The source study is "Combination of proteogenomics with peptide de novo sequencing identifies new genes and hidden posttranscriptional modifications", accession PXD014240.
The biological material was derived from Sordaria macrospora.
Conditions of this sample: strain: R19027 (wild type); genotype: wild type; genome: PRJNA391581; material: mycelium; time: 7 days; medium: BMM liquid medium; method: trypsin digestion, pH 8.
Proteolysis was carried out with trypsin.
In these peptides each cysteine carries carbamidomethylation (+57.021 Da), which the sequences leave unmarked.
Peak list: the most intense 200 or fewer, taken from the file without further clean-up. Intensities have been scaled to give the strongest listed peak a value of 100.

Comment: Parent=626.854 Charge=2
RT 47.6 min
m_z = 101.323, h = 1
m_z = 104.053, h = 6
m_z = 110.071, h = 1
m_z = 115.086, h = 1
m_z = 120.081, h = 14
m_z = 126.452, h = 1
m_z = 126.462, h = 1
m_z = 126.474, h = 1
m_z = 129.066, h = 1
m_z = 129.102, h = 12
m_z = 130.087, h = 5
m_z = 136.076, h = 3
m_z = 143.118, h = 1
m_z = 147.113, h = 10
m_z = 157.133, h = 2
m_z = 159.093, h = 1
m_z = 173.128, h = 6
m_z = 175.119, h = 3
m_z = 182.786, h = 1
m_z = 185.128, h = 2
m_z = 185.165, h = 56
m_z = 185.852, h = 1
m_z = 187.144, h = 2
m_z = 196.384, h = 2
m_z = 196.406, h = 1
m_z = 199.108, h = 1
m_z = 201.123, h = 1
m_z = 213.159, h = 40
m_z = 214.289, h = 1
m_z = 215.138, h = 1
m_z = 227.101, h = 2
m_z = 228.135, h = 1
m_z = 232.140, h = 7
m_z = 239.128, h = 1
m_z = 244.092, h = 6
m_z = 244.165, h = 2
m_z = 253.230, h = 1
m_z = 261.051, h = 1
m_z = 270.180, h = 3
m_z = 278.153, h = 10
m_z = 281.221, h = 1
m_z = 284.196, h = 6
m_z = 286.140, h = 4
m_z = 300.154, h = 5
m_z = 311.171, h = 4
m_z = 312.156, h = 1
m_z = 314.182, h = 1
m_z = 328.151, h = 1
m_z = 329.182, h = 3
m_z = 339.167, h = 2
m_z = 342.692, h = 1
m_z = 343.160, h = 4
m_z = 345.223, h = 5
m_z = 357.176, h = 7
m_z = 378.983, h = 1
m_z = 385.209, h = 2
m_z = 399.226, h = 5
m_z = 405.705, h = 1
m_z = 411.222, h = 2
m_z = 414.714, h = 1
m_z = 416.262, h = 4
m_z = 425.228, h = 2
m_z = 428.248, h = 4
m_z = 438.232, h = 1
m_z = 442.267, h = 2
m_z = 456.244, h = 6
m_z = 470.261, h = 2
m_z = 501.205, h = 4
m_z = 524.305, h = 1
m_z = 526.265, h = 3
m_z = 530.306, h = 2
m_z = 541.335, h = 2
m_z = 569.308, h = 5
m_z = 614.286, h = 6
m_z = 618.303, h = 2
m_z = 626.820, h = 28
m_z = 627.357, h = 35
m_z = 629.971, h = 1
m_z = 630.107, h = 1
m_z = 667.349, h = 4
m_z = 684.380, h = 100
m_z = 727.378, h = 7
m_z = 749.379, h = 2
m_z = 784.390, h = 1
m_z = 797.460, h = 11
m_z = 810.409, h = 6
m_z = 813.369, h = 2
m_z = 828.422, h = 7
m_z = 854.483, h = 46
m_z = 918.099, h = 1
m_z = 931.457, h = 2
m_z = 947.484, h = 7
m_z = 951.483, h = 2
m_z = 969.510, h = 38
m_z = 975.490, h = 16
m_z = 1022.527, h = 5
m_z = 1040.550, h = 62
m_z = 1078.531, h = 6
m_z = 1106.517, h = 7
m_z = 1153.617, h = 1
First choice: VLADGLGPNALGR
Match confidence: 99%
Theoretical neutral mass: 1251.6935 Da
Backbone bonds with an ion: 11 of 12
From protein: SGNH hydrolase-type esterase domain-containing protein (SMACR_04599, A0A8S9A4D2)
Location: 272-284
Organism: Sordaria macrospora
Order not fixed by the main ion series: V1-L2
Identified fragments: 175.119 y1, 232.140 y2, 345.223 y3, 416.262 y4, 530.306 y5, 314.182 y6²⁺, 684.380 y7, 342.692 y7²⁺, 797.460 y8, 854.483 y9, 969.510 y10, 1040.550 y11, 213.159 b2, 284.196 b3, 399.226 b4, 456.244 b5, 667.349 y7-NH3, 1022.527 y11-H2O, 438.232 b5-H2O, 185.165 a2, 428.248 a5, 157.133 LA-CO internal, 185.128 LA internal, 228.135 GLG internal, 244.092 ADG internal, 286.140 DGL internal, 300.154 LAD internal, 343.160 DGLG internal, 357.176 LADG internal
Apparently also in the isolation window: DRNDIITFMK (2+), giving 147.113 y1, 278.153 y2, 501.205 b4, 526.265 y4, 614.286 b5, 828.422 b7, 975.490 b8